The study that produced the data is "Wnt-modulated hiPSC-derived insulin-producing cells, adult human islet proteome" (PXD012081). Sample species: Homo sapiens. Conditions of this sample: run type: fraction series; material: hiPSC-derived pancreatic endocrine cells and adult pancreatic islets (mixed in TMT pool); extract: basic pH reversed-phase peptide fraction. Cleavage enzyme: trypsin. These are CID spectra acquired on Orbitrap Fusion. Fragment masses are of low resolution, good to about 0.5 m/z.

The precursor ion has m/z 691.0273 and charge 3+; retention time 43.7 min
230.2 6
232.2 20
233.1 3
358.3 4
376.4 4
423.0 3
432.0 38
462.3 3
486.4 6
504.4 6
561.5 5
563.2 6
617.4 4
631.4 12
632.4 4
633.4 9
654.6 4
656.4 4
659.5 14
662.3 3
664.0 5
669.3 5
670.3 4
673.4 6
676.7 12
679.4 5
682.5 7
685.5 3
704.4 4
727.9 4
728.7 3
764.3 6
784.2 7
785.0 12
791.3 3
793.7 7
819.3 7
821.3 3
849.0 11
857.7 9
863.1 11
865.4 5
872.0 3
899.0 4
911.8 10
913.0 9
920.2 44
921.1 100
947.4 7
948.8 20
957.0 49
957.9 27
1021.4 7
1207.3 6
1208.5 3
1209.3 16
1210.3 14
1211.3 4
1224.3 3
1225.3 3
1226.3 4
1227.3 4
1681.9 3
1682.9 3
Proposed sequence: (+229.16)-QQFMTTQDASK(+229.16)DGR (99%)
Formula: C81[13C]8H145N23[15N]2O29S
Share of listed intensity explained: 35%
Backbone bonds with an ion: 10 of 13
Measured neutral mass: 2070.060 Da
Stretches of unproven order: T6-D8, A9-S10
Peak assignments: 920.2: b12++, 432.0: y6++, 948.8: b13++, 232.2: y2, 1209.3: b8, 1210.3: b8 13C, 863.1: b11++, 911.8: b12-H2O++, 857.7: y13++, 633.4: b3, 793.7: y12++, 486.4: b2, 764.3: b4, 865.4: b5, 704.4: y4, 358.3: b1, 654.6: y10++